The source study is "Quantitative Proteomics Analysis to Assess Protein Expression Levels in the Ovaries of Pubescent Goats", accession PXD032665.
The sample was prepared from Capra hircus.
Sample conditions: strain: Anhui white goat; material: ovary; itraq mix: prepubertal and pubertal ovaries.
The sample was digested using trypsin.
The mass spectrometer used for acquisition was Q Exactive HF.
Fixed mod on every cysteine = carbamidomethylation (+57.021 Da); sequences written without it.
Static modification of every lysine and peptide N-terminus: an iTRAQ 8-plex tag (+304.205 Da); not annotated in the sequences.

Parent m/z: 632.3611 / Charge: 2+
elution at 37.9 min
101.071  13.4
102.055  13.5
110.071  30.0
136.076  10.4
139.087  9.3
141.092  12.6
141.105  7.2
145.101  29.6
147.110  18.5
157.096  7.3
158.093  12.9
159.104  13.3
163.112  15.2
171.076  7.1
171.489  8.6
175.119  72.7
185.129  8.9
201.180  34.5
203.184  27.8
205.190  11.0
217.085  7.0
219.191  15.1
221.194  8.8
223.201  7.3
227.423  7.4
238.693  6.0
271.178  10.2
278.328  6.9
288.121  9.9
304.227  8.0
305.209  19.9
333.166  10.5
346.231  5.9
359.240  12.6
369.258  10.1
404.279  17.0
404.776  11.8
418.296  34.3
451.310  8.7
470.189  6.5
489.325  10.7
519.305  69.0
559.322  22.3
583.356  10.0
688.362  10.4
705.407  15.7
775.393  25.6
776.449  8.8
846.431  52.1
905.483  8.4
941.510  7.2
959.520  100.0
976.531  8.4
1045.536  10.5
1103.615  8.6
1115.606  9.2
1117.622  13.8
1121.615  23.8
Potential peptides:
1) LASEAEALR [99%]
Formula: C47[13C]7H94N15[15N]O18; Error: -4.8 ppm; Bond coverage: 8 of 8; Source protein: Desmoplakin (DSP, A0A452EHR7); Taxon: Capra hircus; Neutral mass: 1262.708 Da; Order taken from the database: none
Assignments: E immonium (102.055); y1-NH3 (158.093); y1 (175.119); y2-NH3 (271.178); int. ASE (288.121); y3 (359.240); b1 (418.296); y5 (559.322); y6 (688.362); b4 (705.407); y7 (775.393); b5 (776.449); y8 (846.431); b6 (905.483); b7 (976.531)